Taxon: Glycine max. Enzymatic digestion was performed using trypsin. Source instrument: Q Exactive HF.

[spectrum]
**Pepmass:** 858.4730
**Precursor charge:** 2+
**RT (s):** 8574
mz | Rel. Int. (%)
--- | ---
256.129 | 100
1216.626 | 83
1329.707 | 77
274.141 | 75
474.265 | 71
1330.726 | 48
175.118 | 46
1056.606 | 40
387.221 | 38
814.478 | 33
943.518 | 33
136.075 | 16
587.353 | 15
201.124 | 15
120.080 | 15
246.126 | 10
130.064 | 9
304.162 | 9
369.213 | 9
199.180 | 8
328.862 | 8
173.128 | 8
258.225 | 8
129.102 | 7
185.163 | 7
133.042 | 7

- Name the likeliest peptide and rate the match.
  SSVILC[Carbamidomethyl]LENLIGIER
Assignment confidence: 99%

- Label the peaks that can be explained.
  * 133.04 = imm(C(cam))
* 175.12 = y1
* 256.13 = b3-H2O
* 274.14 = b3
* 304.16 = y2
* 369.21 = b4-H2O
* 387.22 = b4
* 474.27 = y4
* 587.35 = y5
* 814.48 = y7
* 943.52 = y8
* 1056.61 = y9
* 1216.63 = y10
* 1329.71 = y11

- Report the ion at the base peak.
  The peak at m/z 256.129 is b3-H2O: the first 3 residues (SSV), charge 1+ after loss of water.

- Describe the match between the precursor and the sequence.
  Against the calculated m/z of 858.4717, the error is +1.6 ppm.

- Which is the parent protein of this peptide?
  Haloacid dehalogenase-like hydrolase domain-containing protein (LOC100810469, I1KSZ7), residues 210 to 224 (not unique: other genes encoding it, 2).

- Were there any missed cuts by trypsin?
  No site was missed.